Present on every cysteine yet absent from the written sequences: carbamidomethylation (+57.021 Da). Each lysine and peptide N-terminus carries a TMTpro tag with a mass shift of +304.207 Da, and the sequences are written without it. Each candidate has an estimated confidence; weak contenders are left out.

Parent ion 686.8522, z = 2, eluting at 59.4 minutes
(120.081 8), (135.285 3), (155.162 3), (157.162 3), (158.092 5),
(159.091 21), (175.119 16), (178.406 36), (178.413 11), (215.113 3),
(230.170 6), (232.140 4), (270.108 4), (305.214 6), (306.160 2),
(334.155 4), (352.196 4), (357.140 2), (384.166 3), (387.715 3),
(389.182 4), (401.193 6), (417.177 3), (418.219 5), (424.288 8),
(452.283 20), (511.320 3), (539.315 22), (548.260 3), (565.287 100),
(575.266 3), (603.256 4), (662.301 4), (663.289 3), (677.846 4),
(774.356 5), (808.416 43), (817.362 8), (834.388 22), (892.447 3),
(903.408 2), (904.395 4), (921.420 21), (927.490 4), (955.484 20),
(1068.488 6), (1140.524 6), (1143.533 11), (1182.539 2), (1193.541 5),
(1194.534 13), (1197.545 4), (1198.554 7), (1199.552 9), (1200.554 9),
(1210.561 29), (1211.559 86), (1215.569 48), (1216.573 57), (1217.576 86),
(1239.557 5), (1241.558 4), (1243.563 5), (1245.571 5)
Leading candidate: FSPGDFWGR (0.99)
Modifications: only the fixed ones | Calculated monoisotopic mass: 1371.6896 Da | Precursor mass error: +0.2 ppm | Cleavages seen: 6 of 8 | Protein match: Ribosomal protein S6 kinase beta-1 (RPS6KB1, P23443) | Protein's organism: Homo sapiens | Precursor neutral mass: 1371.690 Da
Annotated peaks:
imm. F 120.081
y1-NH3 158.092
imm. W 159.091
y1 175.119
y2-NH3 215.113
y2 232.140
int PGD 270.108
intact tag 305.214
int FW-CO 306.160
int FW 334.155
int SPGD 357.140
y3-NH3 401.193
int PGDF 417.177
y3 418.219
a1 424.288
b1 452.283
a2 511.320
b2 539.315
y4-NH3 548.260
y4 565.287
int PGDFW 603.256
y5-H2O 662.301
y5-NH3 663.289
parent-H2O(2+) 677.846
b5 808.416
y7-NH3 817.362
y7 834.388
y8-H2O 903.408
y8-NH3 904.395
y8 921.420
a6 927.490
b6 955.484

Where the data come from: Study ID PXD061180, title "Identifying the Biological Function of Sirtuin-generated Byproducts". Taxon: Homo sapiens. The study asks whether O-acetyl-ADP-ribose, a byproduct of sirtuin deacetylation, and related metabolites bind proteins. HCT116 cell lysates were treated with water or each metabolite, heated over a temperature gradient, and the soluble proteome was quantified in one TMTpro multiplex using a proteome integral solubility (PISA) assay. The runs are basic reversed-phase fractions of that single multiplex. Experimental condition: strain: HCT116; material: cell lysate; extract: soluble fraction after 48-58 °C heat gradient; multiplexed treatments: water control, O-acetyl-ADP-ribose, ADP-ribose, nicotinamide, NAD, AMP (1 mM each). Proteins were proteolysed with trypsin. Precursors were fragmented using HCD; instrument: Orbitrap Fusion Lumos.